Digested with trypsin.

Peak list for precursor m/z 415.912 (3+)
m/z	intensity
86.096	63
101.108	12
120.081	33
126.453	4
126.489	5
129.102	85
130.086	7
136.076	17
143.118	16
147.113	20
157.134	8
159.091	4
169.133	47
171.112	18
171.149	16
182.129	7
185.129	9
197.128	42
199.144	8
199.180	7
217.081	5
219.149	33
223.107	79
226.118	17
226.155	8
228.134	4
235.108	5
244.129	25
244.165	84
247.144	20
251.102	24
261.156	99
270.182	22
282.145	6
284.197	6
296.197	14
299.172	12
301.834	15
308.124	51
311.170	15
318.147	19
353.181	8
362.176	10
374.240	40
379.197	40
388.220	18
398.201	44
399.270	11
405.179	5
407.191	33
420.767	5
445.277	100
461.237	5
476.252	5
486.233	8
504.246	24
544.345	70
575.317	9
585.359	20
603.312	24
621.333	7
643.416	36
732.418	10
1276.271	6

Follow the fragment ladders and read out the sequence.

Precursor m/z 415.912 at 3+ works out to 1244.714 Da neutral mass.

We read the y series from the C-terminus, starting from water plus a proton (19.018):
y1 147.113: +128.095 = K
y2 261.156: +114.043 = N
y3 374.240: +113.084 = L/I
y4 445.277: +71.037 = A
y5 544.345: +99.068 = V
y6 643.416: +99.071 = V
From the final y ion to the full peptide (MH+): 602.31 = a stretch that the mass alone does not identify

From the N-terminus, the b series, with one proton (1.007) as its origin:
b2 251.102: +250.095 = a gap (could be S + Y, in either order)
b3 308.124: +57.022 = G
b4 407.191: +99.067 = V
b5 504.246: +97.055 = P
b6 603.312: +99.066 = V

Reading, N- to C-terminus: <250.095>GVPVVVALNK (unresolved stretches are given as masses). Each L may be isoleucine.

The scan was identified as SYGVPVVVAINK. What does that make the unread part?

SY accounts for the 250.095 gap (calc. 250.095).
Peptide mass: 1244.713 Da (calculated).

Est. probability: 0.99
Assignments: 445.28 = y4, 261.16 = y2, 129.10 = y1-H2O, 223.11 = a2, 544.35 = y5, 86.10 = imm(L/I), 308.12 = b3, 169.13 = int(VP-CO), 197.13 = int(VP), 374.24 = y3, 379.20 = a4, 643.42 = y6, 407.19 = b4, 244.13 = y2-NH3, 504.25 = b5, 603.31 = b6, 251.10 = b2, 270.18 = int(VVA), 147.11 = y1, 171.11 = int(VA), 136.08 = imm(Y), 171.15 = int(VV-CO), 143.12 = int(VA-CO), 296.20 = int(VPV), 299.17 = int(AIN), 101.11 = imm(K), 575.32 = a6, 185.13 = int(AI), 199.14 = int(VV), 486.23 = b5-H2O, 157.13 = int(AI-CO), 130.09 = y1-NH3, 284.20 = int(VAI), 476.25 = a5, 228.13 = int(IN)